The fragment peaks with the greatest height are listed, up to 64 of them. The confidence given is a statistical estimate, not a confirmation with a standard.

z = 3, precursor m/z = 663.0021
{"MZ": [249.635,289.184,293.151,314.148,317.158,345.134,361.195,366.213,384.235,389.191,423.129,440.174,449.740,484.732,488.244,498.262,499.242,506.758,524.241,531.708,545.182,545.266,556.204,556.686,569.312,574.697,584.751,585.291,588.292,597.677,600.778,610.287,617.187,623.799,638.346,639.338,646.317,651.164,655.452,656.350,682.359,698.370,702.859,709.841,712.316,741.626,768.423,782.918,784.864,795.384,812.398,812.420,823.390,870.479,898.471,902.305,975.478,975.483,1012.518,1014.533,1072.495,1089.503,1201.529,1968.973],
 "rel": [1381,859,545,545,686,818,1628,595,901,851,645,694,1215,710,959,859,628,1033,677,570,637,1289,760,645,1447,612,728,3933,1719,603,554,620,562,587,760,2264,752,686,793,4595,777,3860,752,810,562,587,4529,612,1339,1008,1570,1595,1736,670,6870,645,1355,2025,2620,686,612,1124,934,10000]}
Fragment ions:
249.64,y3^2
293.15,y4^2
314.15,internal-QGQ
361.20,y2
384.24,b3
449.74,b8^2
488.24,y7^2
498.26,y3
506.76,b9^2
545.27,y8^2
569.31,b5
585.29,y4
588.29,b10^2
600.78,y9-H2O^2
638.35,b6-H2O
656.35,b6
698.37,y5
709.84,y11^2
795.38,y6-NH3
812.42,y6
870.48,a8
898.47,b8
975.48,y7
1012.52,b9
1072.50,y8-NH3
1089.50,y8
1201.53,y9-NH3
Call: RVQGQSLENYNLSHWR 0.99
Monoisotopic mass: 1985.9820 Da | Precursor mass error: +1.2 ppm | Bonds covered: 10 of 15 | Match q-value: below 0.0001 | Protein's organism: Caulobacter vibrioides | Neutral mass: 1985.984 Da | Order not shown by the fragments: R1-Q3, G4-Q5, L7-E8, W15-R16

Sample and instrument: Sample species: Caulobacter vibrioides NA1000. Recorded for this sample: strain: NA1000; material: whole cells. Proteolysis was carried out with trypsin. Which instrument? timsTOF Pro.